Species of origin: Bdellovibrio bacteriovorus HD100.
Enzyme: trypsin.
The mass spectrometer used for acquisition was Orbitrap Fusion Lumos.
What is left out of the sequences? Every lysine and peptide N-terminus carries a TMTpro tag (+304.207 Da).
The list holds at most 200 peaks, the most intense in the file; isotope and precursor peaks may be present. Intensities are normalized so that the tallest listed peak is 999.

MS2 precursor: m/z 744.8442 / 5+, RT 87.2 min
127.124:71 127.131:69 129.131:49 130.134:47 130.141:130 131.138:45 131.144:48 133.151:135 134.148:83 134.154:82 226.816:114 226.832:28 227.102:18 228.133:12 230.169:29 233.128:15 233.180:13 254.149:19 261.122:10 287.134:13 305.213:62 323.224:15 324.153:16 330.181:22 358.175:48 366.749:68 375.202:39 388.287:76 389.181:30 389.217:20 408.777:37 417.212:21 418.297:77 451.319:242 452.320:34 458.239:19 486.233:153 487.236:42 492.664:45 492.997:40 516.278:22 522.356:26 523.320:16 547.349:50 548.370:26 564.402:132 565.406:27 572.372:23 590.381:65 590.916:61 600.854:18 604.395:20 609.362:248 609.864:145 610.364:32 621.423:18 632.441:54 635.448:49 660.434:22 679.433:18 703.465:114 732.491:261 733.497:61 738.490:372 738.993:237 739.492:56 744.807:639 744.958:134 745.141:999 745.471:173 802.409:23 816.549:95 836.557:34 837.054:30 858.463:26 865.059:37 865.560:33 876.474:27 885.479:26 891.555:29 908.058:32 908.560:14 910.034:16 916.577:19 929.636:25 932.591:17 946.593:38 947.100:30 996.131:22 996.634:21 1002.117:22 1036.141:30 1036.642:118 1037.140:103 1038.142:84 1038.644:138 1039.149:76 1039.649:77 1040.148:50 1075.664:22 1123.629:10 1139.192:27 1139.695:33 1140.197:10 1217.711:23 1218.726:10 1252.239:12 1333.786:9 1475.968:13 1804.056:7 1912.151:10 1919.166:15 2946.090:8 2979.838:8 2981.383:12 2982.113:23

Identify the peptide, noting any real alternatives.
  LATILLNKPVGYVSAQPEPPYQPAIK | 99%

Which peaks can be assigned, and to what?
  738.490 b(8)²⁺
  732.491 y(4)
  609.362 y(8)²⁺
  451.319 y(1)
  738.993 b(8)²⁺+i
  486.233 internal PPYQ
  609.864 y(8)²⁺+i
  133.151 reporter ion
  564.402 y(2)
  130.141 reporter ion
  703.465 b(4)
  816.549 b(5)
  134.148 reporter ion
  134.154 reporter ion
  418.297 b(1)
  127.124 reporter ion
  127.131 reporter ion
  366.749 y(4)²⁺
  590.381 b(3)
  305.213 tag ion
  733.497 y(4)+i
  739.492 b(8)²⁺+2i
  547.349 internal NK
  129.131 reporter ion
  358.175 internal PPY
  131.144 reporter ion
  130.134 reporter ion
  131.138 reporter ion
  487.236 internal PPYQ+i
  946.593 b(12)²⁺
  865.059 b(11)²⁺
  452.320 y(1)+i
  836.557 b(10)²⁺
  865.560 b(11)²⁺+i
  1139.695 b(16)²⁺+i
  610.364 y(8)²⁺+2i
  947.100 b(12)²⁺+i
  389.181 internal PYQ
  837.054 b(10)²⁺+i
  565.406 y(2)+i
  1139.192 b(16)²⁺
  929.636 b(6)
  572.372 b(3)-H2O
  1217.711 y(8)
  660.434 internal LNK
  996.131 b(13)²⁺
  516.278 internal PVGYV
  417.212 internal PVGY
  996.634 b(13)²⁺+i
  254.149 internal PVG
  227.102 internal PE
  600.854 y(8)-NH3²⁺
  324.153 internal PEP
  233.128 internal PY-CO
  1475.968 b(8)
  287.134 internal SAQ
  1252.239 b(18)²⁺
  228.133 internal LN
  261.122 internal PY
  1140.197 b(16)²⁺+2i